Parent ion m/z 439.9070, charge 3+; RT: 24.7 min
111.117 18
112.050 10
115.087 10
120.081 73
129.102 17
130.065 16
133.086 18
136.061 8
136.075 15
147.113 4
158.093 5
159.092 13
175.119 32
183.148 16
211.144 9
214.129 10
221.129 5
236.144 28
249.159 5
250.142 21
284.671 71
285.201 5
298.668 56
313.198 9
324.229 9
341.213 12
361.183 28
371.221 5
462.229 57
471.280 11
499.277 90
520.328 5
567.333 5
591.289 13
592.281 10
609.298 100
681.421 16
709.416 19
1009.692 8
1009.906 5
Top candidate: GRVWPIFTGER (confidence 99%)
Mods: none
Formula: C61H92N18O15
Precursor error: +0.2 ppm
Protein match: Glucoamylase (CCNA_02365, A0A0H3C8W2)
Species: Caulobacter vibrioides
Precursor neutral mass: 1316.699 Da
Order not shown by the fragments: G1-R2, G9-E10
Ions assigned: 120.081 [imm. F]; 158.093 [y1-NH3]; 159.092 [imm. W]; 175.119 [y1]; 183.148 [internal PI-CO]; 211.144 [internal PI]; 214.129 [b2]; 250.142 [b4^2+]; 285.201 [a3]; 298.668 [b5^2+]; 313.198 [b3]; 361.183 [y3]; 462.229 [y4]; 471.280 [a4]; 499.277 [b4]; 591.289 [y5-H2O]; 609.298 [y5]; 681.421 [a6]; 709.416 [b6]

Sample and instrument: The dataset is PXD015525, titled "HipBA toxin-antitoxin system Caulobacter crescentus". This sample is of Caulobacter vibrioides NA1000 origin. Cells lysed by pressure disruption, TCA/acetone protein precipitation, Lys-C/trypsin digestion, SCX fractionation, Fe-IMAC phosphopeptide enrichment; nano-LC C18 reversed phase, Q Exactive data-dependent MS/MS, positive mode. Sample conditions: strain: NA1000; material: cells; genotype: wild type; time: exponential phase; medium: PYE; extract: SCX fraction, IMAC phosphopeptide enrichment. Peptides were produced with trypsin as the protease. Mass spectrometer Q Exactive, fragmentation HCD.